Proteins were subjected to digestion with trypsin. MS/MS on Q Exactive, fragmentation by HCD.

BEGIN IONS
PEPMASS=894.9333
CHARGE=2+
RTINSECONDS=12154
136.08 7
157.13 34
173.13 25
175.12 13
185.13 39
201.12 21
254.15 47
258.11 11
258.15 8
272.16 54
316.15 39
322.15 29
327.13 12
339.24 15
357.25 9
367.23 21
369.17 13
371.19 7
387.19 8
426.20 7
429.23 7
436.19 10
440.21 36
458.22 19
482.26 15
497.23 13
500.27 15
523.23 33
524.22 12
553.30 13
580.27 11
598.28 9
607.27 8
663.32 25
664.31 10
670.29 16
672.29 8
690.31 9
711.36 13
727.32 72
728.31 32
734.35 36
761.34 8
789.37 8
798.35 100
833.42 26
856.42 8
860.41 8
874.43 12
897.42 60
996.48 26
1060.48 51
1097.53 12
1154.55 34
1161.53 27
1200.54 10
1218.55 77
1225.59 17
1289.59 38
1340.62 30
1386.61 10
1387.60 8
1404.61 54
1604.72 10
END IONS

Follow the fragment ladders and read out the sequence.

Precursor record: m/z 894.9333 | charge 2+ | neutral mass 1787.852 Da.

y series, read from the C-terminus, beginning at water plus a proton (19.018):
y1 175.12: +156.10 = R
y2 322.15: +147.03 = M(+15.99)
y3 436.19: +114.04 = N
y4 523.23: +87.04 = S
y5 670.29: +147.06 = F
y6 727.32: +57.03 = G
y7 798.35: +71.03 = A
y8 897.42: +99.07 = V
y9 1060.48: +163.06 = Y
y10 1161.53: +101.05 = T
y11 1218.55: +57.02 = G
y12 1289.59: +71.04 = A
y13 1404.61: +115.02 = D
y15 1604.72: +200.11 = a gap (could be L/I + S, or T + V, in either order)
Last y -> MH+ (whole peptide): 184.14 = a gap (could be A + L/I, in either order)

b series read N-terminus first; origin at a proton (1.007):
b2 185.13: +184.12 = a gap (could be A + L/I, in either order)
b3 272.16: +87.03 = S
b5 500.27: +228.11 = a gap (could be D + L/I, or E + V, or M + P, in either order)

Across the two ladders, b 272.16 to the complement of y 1404.61: 113.10 = L/I

That gives (184.12 Da)SLDAGTYVAGFSNM(ox)R; these steps do not settle the rest. L stands for leucine or isoleucine, which have the same mass.

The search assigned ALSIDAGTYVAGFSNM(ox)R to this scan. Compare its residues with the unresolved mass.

- AL: calculated 184.121, observed 184.12
Whole peptide: calculated 1787.851 Da, measured 1787.852.

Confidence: 0.99
Peak labels: {"Imm-Y": 136.08, "a2": 157.13, "int(LS-CO)": 173.13, "y1": 175.12, "b2": 185.13, "int(LS)": 201.12, "b3-H2O": 254.15, "y2-CH4SO": 258.15, "b3": 272.16, "int(SID)": 316.15, "y2": 322.15, "b4-H2O": 367.23, "int(SIDA)": 387.19, "int(LSID)": 429.23, "y3": 436.19, "y8-H2O++": 440.21, "b5-H2O": 482.26, "b5": 500.27, "y4": 523.23, "b6-H2O": 553.30, "y6-CH4SO": 663.32, "y5": 670.29, "b8-H2O": 711.36, "y6": 727.32, "y7-CH4SO": 734.35, "y7": 798.35, "y8-CH4SO": 833.42, "b9-H2O": 874.43, "y8": 897.42, "y9-CH4SO": 996.48, "y9": 1060.48, "y10-CH4SO": 1097.53, "y11-CH4SO": 1154.55, "y10": 1161.53, "y11-H2O": 1200.54, "y11": 1218.55, "y12-CH4SO": 1225.59, "y12": 1289.59, "y13-CH4SO": 1340.62, "y13-H2O": 1386.61, "y13-NH3": 1387.60, "y13": 1404.61, "y15": 1604.72}